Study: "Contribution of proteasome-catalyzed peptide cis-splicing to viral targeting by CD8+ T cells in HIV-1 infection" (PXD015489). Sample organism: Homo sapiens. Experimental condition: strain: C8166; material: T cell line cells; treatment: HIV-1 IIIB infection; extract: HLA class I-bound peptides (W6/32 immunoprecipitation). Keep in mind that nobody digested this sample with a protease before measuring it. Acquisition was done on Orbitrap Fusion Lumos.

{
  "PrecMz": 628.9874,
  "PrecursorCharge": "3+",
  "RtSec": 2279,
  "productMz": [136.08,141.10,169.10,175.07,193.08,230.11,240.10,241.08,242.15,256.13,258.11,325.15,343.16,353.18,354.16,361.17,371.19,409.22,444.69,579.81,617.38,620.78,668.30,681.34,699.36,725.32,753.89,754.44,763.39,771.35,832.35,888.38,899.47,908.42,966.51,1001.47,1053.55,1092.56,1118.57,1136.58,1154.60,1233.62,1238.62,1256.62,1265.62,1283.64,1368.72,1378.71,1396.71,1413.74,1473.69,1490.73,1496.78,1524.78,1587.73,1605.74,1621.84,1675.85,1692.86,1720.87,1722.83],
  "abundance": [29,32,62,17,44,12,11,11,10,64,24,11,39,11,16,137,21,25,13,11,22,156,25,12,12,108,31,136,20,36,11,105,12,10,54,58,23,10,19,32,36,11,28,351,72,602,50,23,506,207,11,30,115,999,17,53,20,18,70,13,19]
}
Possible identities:
* LARLYHPDSTELQPASS: 0.99
Molecular formula: C82H129N23O28
Intensity explained: 69%
Backbone bonds with an ion: 10 of 16
From protein: Leucine-rich repeats and immunoglobulin-like domains protein 1 (LRIG1, Q96JA1)
Organism: Homo sapiens
Observed mass: 1883.940 Da
Residues the ladder does not order: L1-Y5, P7-D8
Ion assignments:
193.08  y2
361.17  y4
617.38  b5
754.44  b6
966.51  b8
1053.55  b9
1154.60  b10
1283.64  b11
1396.71  b12
1524.78  b13
1621.84  b14
1692.86  b15
175.07  y2-H2O
343.16  y4-H2O
1136.58  b10-H2O
1265.62  b11-H2O
1378.71  b12-H2O
753.89  b13-H2O++
1675.85  b15-NH3
1368.72  a12
1496.78  a13
141.10  internal-PA-CO
169.10  internal-PA
242.15  internal-LQ
256.13  internal-PAS
353.18  internal-ELQ-H2O
371.19  internal-ELQ
136.08  imm(Y)